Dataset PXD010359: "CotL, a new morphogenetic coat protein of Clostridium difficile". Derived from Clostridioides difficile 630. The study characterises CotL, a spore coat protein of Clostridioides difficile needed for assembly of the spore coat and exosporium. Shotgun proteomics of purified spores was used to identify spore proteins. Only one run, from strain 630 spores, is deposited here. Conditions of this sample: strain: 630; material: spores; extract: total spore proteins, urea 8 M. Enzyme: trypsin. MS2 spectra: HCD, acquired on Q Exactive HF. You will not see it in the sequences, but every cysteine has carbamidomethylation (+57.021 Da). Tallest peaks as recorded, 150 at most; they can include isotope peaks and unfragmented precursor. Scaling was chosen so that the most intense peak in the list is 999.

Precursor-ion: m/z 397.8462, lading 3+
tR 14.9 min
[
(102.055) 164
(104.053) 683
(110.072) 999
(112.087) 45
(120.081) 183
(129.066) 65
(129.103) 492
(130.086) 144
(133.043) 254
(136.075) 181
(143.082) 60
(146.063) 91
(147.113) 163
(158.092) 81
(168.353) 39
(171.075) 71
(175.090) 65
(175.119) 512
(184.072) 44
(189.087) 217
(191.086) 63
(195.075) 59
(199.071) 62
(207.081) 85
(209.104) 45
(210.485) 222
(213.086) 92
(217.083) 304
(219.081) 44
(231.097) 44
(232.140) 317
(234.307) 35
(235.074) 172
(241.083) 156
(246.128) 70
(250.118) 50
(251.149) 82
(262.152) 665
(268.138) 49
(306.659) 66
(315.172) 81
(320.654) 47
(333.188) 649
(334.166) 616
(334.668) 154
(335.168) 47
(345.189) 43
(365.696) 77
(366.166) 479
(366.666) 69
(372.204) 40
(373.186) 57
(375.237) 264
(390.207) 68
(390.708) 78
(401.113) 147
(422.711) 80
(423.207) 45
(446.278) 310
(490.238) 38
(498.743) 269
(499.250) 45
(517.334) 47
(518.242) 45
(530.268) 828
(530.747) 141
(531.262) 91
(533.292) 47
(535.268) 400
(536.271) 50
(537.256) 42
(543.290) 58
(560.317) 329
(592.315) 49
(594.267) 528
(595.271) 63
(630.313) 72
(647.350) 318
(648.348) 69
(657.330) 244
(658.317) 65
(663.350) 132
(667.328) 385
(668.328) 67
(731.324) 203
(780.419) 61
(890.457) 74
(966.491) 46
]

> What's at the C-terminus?
R, arginine.

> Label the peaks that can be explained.
175.119 y1 +R, 390.207 y3 +SQ, 594.267 y5 +GM(ox), 731.324 y6 +H, 366.166 y6(2+), 422.711 y7(2+) +I, 530.747 y9(2+) +SE, 219.081 b2 +MS, 158.092 y1-NH3, 372.204 y3-H2O, 373.186 y3-NH3, 530.268 y5-CH4SO, 667.328 y6-CH4SO, 334.166 y6-CH4SO(2+), 390.708 y7-CH4SO(2+), 191.086 a2, 102.055 imm. E, 104.053 imm. M, 110.072 imm. H, 112.087 imm. R-NH3, 334.668 y6-CH4SO(2+) 13C, 335.168 y6-CH4SO(2+) 13C2, 366.666 y6(2+) 13C, 595.271 y5 13C, 668.328 y6-CH4SO 13C

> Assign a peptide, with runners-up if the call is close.
MSEIHGM(ox)SQR, 98%

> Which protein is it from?
Indole pyruvate ferredoxin/flavodoxin oxidoreductase (iorB, Q181W6), residues 35 to 44.

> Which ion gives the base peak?
The ion imm. H accounts for m/z 110.072: the immonium ion of histidine.

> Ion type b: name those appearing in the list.
b2.

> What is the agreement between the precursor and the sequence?
The m/z should be 397.8464 in theory, so the error is -0.4 ppm.